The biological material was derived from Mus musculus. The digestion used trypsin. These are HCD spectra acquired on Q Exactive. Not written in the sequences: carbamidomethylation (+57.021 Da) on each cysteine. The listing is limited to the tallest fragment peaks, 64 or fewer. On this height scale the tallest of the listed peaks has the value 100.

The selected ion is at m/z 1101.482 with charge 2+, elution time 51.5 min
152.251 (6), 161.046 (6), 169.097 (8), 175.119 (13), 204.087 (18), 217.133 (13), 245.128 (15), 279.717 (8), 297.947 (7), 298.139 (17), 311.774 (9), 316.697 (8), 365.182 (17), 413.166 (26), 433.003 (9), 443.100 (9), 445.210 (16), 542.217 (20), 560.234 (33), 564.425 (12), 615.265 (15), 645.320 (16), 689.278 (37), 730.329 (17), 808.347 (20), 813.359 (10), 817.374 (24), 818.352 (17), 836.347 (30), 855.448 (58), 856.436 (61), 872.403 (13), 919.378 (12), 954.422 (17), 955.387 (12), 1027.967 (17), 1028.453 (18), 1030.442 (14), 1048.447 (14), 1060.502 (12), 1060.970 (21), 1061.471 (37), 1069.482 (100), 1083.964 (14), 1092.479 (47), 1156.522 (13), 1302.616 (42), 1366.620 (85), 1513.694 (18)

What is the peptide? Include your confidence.
FPAEDEFPDLSSHNNHM[Oxidation]AK
Confidence: confident, 99%

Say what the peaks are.
* 365.18 = y3
* 730.33 = y6
* 954.42 = y8
* 1366.62 = y12
* 1513.69 = y13
* 1027.97 = y18²⁺
* 245.13 = b2
* 445.21 = b4
* 560.23 = b5
* 689.28 = b6
* 836.35 = b7
* 919.38 = b16²⁺
* 1302.62 = y12-CH4SO
* 813.36 = y14-NH3²⁺
* 542.22 = b5-H2O
* 818.35 = b7-H2O
* 217.13 = a2
* 808.35 = a7
* 1069.48 = precursor-CH4SO²⁺
* 1092.48 = precursor-H2O²⁺
* 298.14 = PAE internal
* 413.17 = PAED internal

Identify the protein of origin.
Creatine kinase B-type (Ckb, Q04447), residues 14 to 32.